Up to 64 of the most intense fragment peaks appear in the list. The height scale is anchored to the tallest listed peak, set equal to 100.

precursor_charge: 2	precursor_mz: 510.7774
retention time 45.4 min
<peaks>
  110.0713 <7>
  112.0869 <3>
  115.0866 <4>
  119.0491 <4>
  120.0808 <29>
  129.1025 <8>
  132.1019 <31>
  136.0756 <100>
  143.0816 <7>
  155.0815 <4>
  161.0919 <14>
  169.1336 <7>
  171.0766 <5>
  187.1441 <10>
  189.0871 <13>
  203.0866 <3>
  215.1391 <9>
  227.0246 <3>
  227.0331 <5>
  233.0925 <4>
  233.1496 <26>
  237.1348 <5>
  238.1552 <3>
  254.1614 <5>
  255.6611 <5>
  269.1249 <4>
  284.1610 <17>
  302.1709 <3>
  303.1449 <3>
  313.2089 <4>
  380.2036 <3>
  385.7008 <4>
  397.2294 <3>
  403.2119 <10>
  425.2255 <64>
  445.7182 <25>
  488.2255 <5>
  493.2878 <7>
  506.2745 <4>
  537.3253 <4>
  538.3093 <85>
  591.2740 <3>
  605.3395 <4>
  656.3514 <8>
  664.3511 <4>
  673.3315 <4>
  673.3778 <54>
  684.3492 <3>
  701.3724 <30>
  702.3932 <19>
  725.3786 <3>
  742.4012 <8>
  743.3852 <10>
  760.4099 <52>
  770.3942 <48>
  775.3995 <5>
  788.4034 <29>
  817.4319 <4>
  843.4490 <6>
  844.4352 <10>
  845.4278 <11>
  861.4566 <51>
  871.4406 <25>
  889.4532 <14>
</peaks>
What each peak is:
112.0869  Imm-R-NH3
132.1019  y1
136.0756  Imm-Y
155.0815  PG internal
161.0919  ST-CO internal
171.0766  ST-H2O internal
189.0871  ST internal
215.1391  y2-H2O
233.1496  y2
237.1348  b2-NH3
254.1614  b2
269.1249  PGN internal
302.1709  y3-H2O
385.7008  b7-H2O++
397.2294  a4
425.2255  b4
538.3093  b5
673.3778  a6
684.3492  b6-NH3
701.3724  b6
760.4099  a7
770.3942  b7-H2O
788.4034  b7
861.4566  a8
871.4406  b8-H2O
889.4532  b8
Top candidate: RPGNIYSTL
Reliability: 0.99
Modifications: none | Chemical formula: C45H73N13O14 | Theoretical neutral mass: 1019.5400 Da | Precursor error: +0.2 ppm | Matched intensity: 71% | Taxon: Homo sapiens | Order not shown by the fragments: R1-P2, G3-N4

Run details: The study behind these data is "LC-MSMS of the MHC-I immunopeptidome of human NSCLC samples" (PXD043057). The analysed material came from Homo sapiens. Recorded for this sample: material: lung tumor tissue; clinical group: non-small cell lung carcinoma; extract: MHC class I immunoprecipitation (W6/32), eluted peptides. There was no protease digestion in this experiment. Instrument used: orbitrap.